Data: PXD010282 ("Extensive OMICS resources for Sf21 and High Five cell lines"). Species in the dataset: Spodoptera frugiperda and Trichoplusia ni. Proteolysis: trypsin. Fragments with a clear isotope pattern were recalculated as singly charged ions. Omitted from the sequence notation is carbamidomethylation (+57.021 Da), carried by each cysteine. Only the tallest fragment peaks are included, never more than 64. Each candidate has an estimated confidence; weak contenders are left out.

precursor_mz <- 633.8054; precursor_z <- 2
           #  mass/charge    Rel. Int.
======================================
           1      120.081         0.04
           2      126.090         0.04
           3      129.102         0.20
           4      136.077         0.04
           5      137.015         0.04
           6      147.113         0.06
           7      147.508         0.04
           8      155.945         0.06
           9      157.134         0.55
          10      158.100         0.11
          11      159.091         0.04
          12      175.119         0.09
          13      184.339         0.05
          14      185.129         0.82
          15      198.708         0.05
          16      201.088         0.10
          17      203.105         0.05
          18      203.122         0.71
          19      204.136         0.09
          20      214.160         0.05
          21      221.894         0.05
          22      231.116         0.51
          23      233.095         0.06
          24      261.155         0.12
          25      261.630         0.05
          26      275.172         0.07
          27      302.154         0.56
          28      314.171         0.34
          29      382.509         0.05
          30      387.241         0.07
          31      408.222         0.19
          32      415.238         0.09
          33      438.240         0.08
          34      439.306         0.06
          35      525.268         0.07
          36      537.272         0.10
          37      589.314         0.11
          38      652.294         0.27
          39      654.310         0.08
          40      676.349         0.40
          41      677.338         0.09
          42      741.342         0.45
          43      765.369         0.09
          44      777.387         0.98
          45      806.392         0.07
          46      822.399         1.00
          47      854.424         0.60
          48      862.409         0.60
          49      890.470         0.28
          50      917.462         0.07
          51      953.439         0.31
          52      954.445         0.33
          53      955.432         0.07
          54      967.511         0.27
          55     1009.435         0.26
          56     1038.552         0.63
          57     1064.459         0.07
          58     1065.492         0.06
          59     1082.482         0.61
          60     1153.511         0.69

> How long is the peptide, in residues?
It contains 11 residues.

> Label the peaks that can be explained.
147.113 y1 +K | 261.155 y2 +N | 408.222 y3 +F | 537.272 y4 +E | 652.294 y5 +D | 765.369 y6 +L | 822.399 y7 +G | 953.439 y8 +M | 1082.482 y9 +E | 1153.511 y10 +A | 185.129 b2 +IA | 314.171 b3 +E | 129.102 y1-H2O | 1064.459 y9-H2O | 157.134 a2 | 302.154 int MGL | 120.081 imm(F) | 954.445 y8 iso1

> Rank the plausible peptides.
IAEMGLDEFNK
Conf.: 99%
Also possible: none in contention

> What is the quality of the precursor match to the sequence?
The deviation from the calculated m/z of 633.8054 is 0.0 ppm.